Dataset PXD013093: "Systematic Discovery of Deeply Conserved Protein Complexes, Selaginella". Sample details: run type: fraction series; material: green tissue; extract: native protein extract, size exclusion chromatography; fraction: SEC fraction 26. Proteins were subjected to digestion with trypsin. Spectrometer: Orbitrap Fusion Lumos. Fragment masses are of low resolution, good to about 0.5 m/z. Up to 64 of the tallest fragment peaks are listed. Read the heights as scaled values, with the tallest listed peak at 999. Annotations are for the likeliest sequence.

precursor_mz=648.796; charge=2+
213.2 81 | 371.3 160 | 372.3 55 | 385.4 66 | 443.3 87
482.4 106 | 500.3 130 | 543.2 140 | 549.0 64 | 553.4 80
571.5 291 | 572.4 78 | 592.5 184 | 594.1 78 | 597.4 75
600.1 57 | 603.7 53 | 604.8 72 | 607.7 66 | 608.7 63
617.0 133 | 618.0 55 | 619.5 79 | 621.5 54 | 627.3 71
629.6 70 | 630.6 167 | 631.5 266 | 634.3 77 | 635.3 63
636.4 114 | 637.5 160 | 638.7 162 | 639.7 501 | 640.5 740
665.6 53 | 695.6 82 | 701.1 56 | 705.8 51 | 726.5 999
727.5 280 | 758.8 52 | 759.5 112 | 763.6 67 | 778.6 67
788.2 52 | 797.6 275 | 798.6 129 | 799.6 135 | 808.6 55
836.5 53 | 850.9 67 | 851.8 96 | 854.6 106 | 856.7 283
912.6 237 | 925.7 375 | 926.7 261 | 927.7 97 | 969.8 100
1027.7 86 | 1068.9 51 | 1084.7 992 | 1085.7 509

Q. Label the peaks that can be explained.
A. y3+ +TWH at 443.3 | y4+ +E at 572.4 | y5+ +G at 629.6 | y6+ +P at 726.5 | y7+ +A at 797.6 | y8+ +D at 912.6 | y9+ +D at 1027.7 | y10+ +G at 1084.7 | y10++ at 543.2 | y11++ +V at 592.5 | b2+ +IV at 213.2 | b4+ +GD at 385.4 | b5+ +D at 500.3 | b6+ +A at 571.5 | b9+ +PGE at 854.6 | b5-H2O+ at 482.4 | b6-H2O+ at 553.4 | b9-H2O+ at 836.5 | prec-H2O++ at 639.7 | y6+ iso1 at 727.5 | y7+ iso1 at 798.6 | y10+ iso1 at 1085.7

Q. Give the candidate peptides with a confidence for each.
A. IVGDDAPGETWH - high, 99%

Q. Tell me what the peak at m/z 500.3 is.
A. The ion at m/z 500.3 is b5+, corresponding to the first 5 residues (IVGDD), charge 1+.

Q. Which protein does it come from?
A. Ferredoxin--NADP reductase, chloroplastic (SELMODRAFT_272335, D8TDR8), residues 107 to 118; number of other genes with the same peptide: 1.

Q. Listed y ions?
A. y3, y4, y5, y6, y7, y8, y9, y10 and y11.